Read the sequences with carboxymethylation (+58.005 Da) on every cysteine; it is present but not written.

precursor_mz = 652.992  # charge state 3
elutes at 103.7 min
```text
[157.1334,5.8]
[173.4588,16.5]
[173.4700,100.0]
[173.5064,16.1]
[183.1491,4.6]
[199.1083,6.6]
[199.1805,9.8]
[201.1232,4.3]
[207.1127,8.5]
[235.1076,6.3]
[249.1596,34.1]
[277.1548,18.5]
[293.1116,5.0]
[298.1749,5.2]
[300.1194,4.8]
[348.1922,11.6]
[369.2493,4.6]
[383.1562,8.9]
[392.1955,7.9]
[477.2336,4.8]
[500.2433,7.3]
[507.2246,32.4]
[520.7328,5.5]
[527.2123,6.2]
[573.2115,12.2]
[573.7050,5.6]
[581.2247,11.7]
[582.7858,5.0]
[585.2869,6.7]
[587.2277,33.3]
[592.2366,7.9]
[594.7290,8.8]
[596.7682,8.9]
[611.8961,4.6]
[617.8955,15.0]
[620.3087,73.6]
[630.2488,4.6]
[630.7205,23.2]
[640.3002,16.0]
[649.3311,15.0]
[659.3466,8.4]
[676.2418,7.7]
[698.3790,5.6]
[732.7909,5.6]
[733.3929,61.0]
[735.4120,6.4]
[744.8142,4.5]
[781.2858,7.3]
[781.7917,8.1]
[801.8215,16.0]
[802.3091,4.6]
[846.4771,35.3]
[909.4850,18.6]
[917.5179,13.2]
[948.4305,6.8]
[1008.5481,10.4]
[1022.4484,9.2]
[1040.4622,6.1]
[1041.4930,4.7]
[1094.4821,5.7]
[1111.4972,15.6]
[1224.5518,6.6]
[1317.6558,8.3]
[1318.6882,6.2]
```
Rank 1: LYAYEPSDTALLLDNMK 0.99
Explained intensity: 44%; Backbone bonds with an ion: 9 of 16; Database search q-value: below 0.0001; From protein: Anterior gradient 2, protein disulphide isomerase family member (AGR2, A0A8W4FA10); Taxon: Sus scrofa
Fragment assignments: 207.11 (YA-CO internal); 235.11 (YA internal); 249.16 (a2); 277.15 (b2); 293.11 (YE internal); 300.12 (PSD internal); 348.19 (b3); 392.20 (y3); 507.22 (y4); 527.21 (YAYE internal); 585.29 (PSDTAL internal); 620.31 (y5); 640.30 (b5); 659.35 (y12++); 733.39 (y6); 846.48 (y7); 917.52 (y8); 1022.45 (b9-H2O); 1040.46 (b9); 1111.50 (b10)

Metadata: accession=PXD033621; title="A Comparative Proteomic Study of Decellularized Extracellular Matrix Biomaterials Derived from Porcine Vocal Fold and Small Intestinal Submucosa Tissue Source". Material from Sus scrofa was analysed. Conditions of this sample: material: vocal fold; treatment: decellularized. For digestion, trypsin was used. Analysis was carried out on Orbitrap Fusion.